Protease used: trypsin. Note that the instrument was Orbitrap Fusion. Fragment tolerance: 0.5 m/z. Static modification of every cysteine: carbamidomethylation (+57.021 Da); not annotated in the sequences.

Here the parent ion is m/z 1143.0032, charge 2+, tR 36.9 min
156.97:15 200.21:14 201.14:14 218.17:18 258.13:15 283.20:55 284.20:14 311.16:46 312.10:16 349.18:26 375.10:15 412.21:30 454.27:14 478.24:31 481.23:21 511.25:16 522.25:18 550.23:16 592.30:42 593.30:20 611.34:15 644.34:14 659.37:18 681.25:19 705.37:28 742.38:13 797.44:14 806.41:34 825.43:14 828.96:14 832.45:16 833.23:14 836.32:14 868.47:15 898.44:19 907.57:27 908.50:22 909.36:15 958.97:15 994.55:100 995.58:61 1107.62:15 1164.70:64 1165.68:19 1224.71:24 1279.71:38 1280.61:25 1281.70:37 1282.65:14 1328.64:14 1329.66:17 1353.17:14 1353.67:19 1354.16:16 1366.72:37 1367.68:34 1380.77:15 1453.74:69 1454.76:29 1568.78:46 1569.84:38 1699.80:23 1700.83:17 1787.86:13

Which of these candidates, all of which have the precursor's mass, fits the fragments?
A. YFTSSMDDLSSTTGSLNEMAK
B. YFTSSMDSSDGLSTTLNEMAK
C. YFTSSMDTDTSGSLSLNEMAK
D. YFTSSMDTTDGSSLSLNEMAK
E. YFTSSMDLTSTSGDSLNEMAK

YFTSSMDSSDGLSTTLNEMAK (B). Matched ions (b and y): 11 for A, 18 for B, 12 for C, 12 for D and 12 for E.

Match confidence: 0.99
Fragment matches:
m/z 200.21: y_2-H2O+
m/z 201.14: y_2-NH3+
m/z 218.17: y_2+
m/z 283.20: a_2+
m/z 311.16: b_2+
m/z 349.18: y_3+
m/z 412.21: b_3+
m/z 478.24: y_4+
m/z 481.23: b_4-H2O+
m/z 592.30: y_5+
m/z 593.30: y_5+ isotope
m/z 705.37: y_6+
m/z 806.41: y_7+
m/z 832.45: b_7+
m/z 907.57: y_8+
m/z 994.55: y_9+
m/z 995.58: y_9+ isotope
m/z 1107.62: y_10+
m/z 1164.70: y_11+
m/z 1165.68: y_11+ isotope
m/z 1279.71: y_12+
m/z 1280.61: y_12+ isotope
m/z 1366.72: y_13+
m/z 1367.68: y_13+ isotope
m/z 1453.74: y_14+
m/z 1454.76: y_14+ isotope
m/z 1568.78: y_15+
m/z 1569.84: y_15+ isotope
m/z 1699.80: y_16+
m/z 1700.83: y_16+ isotope